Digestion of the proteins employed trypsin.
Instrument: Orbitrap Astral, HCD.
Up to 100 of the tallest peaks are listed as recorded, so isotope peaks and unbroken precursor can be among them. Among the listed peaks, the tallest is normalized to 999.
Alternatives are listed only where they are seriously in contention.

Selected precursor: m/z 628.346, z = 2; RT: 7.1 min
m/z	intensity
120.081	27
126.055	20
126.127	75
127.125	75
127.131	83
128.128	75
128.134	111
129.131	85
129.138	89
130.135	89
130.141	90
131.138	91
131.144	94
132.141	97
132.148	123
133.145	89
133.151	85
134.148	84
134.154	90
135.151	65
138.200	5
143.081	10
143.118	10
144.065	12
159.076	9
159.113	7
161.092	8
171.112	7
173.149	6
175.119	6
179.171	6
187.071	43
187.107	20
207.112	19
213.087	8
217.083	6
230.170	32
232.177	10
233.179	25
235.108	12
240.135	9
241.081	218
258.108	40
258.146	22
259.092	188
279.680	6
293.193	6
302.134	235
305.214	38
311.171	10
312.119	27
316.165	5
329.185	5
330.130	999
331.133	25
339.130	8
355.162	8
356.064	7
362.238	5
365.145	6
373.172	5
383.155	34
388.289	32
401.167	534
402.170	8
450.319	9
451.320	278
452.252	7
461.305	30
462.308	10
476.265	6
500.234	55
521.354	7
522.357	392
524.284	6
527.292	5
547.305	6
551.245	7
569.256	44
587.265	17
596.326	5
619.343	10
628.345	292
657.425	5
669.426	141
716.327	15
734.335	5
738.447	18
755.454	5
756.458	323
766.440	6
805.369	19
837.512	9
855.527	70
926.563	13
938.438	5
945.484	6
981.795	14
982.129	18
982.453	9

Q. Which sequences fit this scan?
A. (+42.01)-TDAAVSFAK(+304.21), 99%

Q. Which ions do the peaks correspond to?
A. y1 = 451.320; y2 = 522.357; y3 = 669.426; y4 = 756.458; y5 = 855.527; y6 = 926.563; b1 = 144.065; b2 = 259.092; b3 = 330.130; b4 = 401.167; b5 = 500.234; b6 = 587.265; b7 = 734.335; b8 = 805.369; y4-H2O = 738.447; y5-H2O = 837.512; b2-H2O = 241.081; b3-H2O = 312.119; b4-H2O = 383.155; b6-H2O = 569.256; b7-H2O = 716.327; a3 = 302.134; a4 = 373.172; precursor-H2O++ = 619.343; precursor++ = 628.345; int AA = 143.081; int AV-CO = 143.118; int DA-CO = 159.076; int VS-CO = 159.113; int AV = 171.112; int DA = 187.071; int VS = 187.107; int SF-CO = 207.112; int SF = 235.108; int AVS-H2O = 240.135; int DAA = 258.108; int AVS = 258.146; int AAVS = 329.185; F immonium = 120.081; cleaved tag = 305.214; reporter = 126.127; reporter = 127.125; reporter = 127.131; reporter = 128.128; reporter = 128.134; reporter = 129.131; reporter = 129.138; reporter = 130.135; reporter = 130.141; reporter = 131.138; reporter = 131.144; reporter = 132.141; reporter = 132.148; reporter = 133.145; reporter = 133.151; reporter = 134.148; reporter = 134.154; reporter = 135.151; b3 isotope = 331.133; b4 isotope = 402.170

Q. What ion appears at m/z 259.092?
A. m/z 259.092 is due to b2, that is, the first 2 residues (TD), charge 1+.

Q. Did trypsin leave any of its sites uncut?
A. No, none.

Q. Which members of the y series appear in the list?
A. y1, y2, y3, y4, y5 and y6.

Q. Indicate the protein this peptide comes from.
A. ADP/ATP translocase 2 (SLC25A5, P05141), residues 2 to 10.